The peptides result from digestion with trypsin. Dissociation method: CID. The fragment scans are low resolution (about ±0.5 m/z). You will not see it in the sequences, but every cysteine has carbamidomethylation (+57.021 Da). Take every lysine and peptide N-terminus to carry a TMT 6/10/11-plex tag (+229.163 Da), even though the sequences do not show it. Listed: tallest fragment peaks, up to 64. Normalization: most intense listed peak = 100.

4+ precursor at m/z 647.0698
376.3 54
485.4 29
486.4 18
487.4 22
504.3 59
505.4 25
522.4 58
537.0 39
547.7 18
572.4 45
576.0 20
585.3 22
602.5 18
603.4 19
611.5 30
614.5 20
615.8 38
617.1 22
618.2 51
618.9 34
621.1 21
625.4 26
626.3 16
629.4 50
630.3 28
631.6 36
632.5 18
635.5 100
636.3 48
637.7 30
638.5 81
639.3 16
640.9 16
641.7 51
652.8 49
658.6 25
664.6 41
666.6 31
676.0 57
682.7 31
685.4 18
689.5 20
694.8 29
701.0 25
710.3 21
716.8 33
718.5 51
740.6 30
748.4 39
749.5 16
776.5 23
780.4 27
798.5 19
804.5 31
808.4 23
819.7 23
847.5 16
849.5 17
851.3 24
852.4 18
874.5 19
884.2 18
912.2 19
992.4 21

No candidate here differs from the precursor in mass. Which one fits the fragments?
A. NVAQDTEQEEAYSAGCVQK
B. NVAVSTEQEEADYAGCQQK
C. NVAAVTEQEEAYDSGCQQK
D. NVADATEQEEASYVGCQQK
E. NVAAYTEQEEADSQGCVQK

E.

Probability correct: 99%
Marked peaks:
| m/z | ion |
|---|---|
| 376.3 | y1 |
| 504.3 | y2 |
| 603.4 | y3 |
| 576.0 | y8^2+ |
| 611.5 | y9^2+ |
| 676.0 | y10^2+ |
| 740.6 | y11^2+ |
| 804.5 | y12^2+ |
| 585.3 | b4 |
| 748.4 | b5 |
| 849.5 | b6 |
| 618.2 | b9^2+ |
| 682.7 | b10^2+ |
| 718.5 | b11^2+ |
| 819.7 | b13^2+ |
| 912.2 | b15^2+ |
| 505.4 | y2 isotope |
| 749.5 | b5 isotope |